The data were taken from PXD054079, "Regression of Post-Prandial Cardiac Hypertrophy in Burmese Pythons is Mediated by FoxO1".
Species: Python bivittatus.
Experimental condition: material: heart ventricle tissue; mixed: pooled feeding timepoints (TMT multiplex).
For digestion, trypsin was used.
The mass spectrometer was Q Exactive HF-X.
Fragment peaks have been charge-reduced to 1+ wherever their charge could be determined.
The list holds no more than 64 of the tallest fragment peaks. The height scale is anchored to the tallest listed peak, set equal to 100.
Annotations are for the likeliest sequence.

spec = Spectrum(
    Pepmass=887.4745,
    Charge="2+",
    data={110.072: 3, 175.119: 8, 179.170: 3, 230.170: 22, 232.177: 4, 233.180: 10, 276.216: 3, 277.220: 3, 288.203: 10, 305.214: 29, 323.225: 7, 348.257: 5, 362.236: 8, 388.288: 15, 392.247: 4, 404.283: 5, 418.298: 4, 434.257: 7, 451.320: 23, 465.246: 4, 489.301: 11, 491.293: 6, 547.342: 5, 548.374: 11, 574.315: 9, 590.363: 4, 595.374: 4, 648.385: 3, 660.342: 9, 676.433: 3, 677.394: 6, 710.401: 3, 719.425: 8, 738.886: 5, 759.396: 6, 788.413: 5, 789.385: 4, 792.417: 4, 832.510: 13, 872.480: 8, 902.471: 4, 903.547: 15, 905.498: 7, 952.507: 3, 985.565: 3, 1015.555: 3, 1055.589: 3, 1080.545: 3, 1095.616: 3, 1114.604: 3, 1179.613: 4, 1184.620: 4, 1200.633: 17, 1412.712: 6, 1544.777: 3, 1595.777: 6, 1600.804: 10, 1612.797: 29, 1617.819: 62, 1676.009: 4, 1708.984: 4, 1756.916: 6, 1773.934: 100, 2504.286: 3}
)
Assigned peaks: 1773.934: prec, 305.214: whole tag, 1200.633: y(13), 660.342: y(8), 574.315: b(3), 175.119: y(1), 872.480: b(6), 362.236: b(1), 759.396: b(5), 1412.712: y(15), 902.471: y(10), 789.385: y(9), 1114.604: b(8), 985.565: b(7), 1015.555: y(11)
Ranked matches:
* [TMTpro]-GPDNALLEATGGAAGR [90%]
Modifications: a TMTpro tag on the N-terminus; Theoretical neutral mass: 1772.9342 Da; Mass error: +0.2 ppm; Share of listed intensity explained: 36%; Protein: BTB/POZ domain-containing adapter for CUL3-mediated RhoA degradation protein 3 (KCTD10, A0A9F2R9J9); Location: 263-278; Measured neutral mass: 1772.934 Da